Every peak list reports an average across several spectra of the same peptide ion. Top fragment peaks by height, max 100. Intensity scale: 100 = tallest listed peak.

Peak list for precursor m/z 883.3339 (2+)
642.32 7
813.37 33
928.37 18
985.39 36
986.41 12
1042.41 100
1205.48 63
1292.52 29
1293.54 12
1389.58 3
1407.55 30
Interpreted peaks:
m/z 813.37: y7
m/z 928.37: y8 +N(deam)
m/z 985.39: y9 +G
m/z 1042.41: y10 +G
m/z 1205.48: y11 +Y
m/z 1292.52: y12 +S
m/z 1407.55: y13 +N(deam)
m/z 1389.58: y13-H2O
m/z 986.41: y9 13C
m/z 1293.54: y12 13C
Peptide call: GN(deam)GEN(deam)SYGGN(deam)GDMTYAR
P(correct): 90%
Not ruled out: n/a
Modified residues: deamidation on N2, deamidation on N5 and deamidation on N10
Elemental formula: C70H100N20O32S
Calculated monoisotopic mass: 1764.6533 Da
Matched intensity: 98%
Bonds covered: 7 of 16
Species: Escherichia coli
Residues the ladder does not order: G1-E4, G11-R17

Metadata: Species sampled: Escherichia coli. Method used for fragmentation: HCD.